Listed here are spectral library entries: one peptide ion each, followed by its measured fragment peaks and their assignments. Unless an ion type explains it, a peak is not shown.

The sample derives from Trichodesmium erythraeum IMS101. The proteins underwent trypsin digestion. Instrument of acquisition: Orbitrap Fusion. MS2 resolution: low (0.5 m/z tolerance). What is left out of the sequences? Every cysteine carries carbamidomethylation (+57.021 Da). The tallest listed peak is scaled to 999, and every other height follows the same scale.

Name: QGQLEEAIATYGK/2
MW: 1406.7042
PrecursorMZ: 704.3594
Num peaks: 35
129.1 171 y1-H2O
136.1 106 imm Y
147.1 132 y1
186.1 261 b2
204.2 336 y2
296.2 223 b3-H2O
297.1 999 b3-NH3
314.2 377 b3
367.1 443 y3
368.1 149 y3 iso1
409.2 100 b4-H2O
410.2 265 b4-NH3
450.2 128 y4-H2O
468.2 578 y4
469.2 155 y4 iso1
521.3 138 y5-H2O
539.2 713 y5
540.2 225 y5 iso1
652.3 259 y6
653.3 108 y6 iso1
667.4 97 b6-H2O
695.3 234 parent-H2O^2+
723.4 289 y7
724.5 135 y7 iso1
738.3 299 b7-H2O
834.4 110 y8-H2O
851.3 167 b8-H2O
852.4 516 y8
853.5 128 y8 iso1
922.4 99 b9-H2O
981.4 343 y9
982.4 176 y9 iso1
1023.5 122 b10-H2O
1094.5 220 y10
1095.5 118 y10 iso1
P(correct): 99%

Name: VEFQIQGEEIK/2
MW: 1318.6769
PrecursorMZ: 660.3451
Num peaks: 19
147.1 380 y1
201.1 999 a2
229.1 916 b2
243.1 234 y2-NH3
260.2 360 y2
371.2 261 y3-H2O
389.1 378 y3
500.2 197 y4-H2O
518.2 240 y4
575.2 770 y5
576.2 392 y5 iso1
589.3 254 a5
685.3 257 y6-H2O
703.3 765 y6
704.3 269 y6 iso1
816.4 991 y7
817.4 572 y7 iso1
1091.5 542 y9
1092.5 221 y9 iso1
P(correct): 99%

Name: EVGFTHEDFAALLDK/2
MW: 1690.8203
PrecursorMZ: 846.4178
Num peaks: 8
147.1 999 y1
262.2 774 y2
375.2 783 y3
534.2 393 b5
630.3 617 y6
892.3 387 y8
897.4 671 b8-H2O
1204.4 627 b11
P(correct): 99%

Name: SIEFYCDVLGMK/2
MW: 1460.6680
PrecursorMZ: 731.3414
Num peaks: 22
129.1 59 y1-H2O
136.1 177 imm Y
147.1 73 y1
173.1 999 a2
201.2 395 b2
278.2 89 y2
330.1 215 b3
335.2 270 y3
448.2 296 y4
493.2 43 y8^2+
547.3 164 y5
548.2 56 y5 iso1
662.3 134 y6
663.3 66 y6 iso1
822.4 375 y7
823.4 110 y7 iso1
985.4 284 y8
986.3 122 y8 iso1
1132.5 190 y9
1133.5 74 y9 iso1
1261.4 122 y10
1262.5 91 y10 iso1
P(correct): 99%